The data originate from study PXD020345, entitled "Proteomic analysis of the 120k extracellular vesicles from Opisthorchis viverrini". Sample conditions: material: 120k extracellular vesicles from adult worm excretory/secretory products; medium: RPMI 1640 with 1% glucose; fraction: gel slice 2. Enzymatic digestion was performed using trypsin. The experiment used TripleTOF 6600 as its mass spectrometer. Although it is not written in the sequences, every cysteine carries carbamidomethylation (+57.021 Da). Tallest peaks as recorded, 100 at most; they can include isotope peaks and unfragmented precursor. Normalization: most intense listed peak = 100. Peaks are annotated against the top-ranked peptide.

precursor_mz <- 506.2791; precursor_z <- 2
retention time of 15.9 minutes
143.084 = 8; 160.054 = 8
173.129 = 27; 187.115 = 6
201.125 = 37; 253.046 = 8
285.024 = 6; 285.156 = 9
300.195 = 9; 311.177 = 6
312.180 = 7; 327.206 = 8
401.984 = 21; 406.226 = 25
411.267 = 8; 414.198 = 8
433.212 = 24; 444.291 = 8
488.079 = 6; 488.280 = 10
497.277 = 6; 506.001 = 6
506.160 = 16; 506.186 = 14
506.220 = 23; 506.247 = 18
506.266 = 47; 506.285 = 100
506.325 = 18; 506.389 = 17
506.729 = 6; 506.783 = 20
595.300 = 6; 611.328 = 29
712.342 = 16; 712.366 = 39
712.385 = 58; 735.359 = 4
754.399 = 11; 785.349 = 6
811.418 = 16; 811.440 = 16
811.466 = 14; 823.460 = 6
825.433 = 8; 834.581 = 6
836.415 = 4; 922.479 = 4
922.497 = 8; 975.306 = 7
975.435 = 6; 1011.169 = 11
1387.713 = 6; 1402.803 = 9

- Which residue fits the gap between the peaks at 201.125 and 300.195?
  Observed 99.070, residue mass 99.068, matched to valine (V).

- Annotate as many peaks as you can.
  312.18 y2 | 611.33 y5 | 712.37 y6 | 811.44 y7 | 406.23 y7++ | 201.13 b2 | 300.20 b3 | 173.13 a2 | 497.28 prec-H2O++ | 506.29 prec++

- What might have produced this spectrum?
  SLVTAEVHR
ID confidence: probable, 90%

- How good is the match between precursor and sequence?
  The expected m/z is 506.2827, making the error -7.2 ppm.

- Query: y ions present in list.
  y2, y5, y6 and y7.

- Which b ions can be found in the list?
  b2 and b3.

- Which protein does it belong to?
  BRO1 domain-containing protein (T265_08792, A0A074ZIZ3), residues 437 to 445; it is shared, with other genes numbering 1.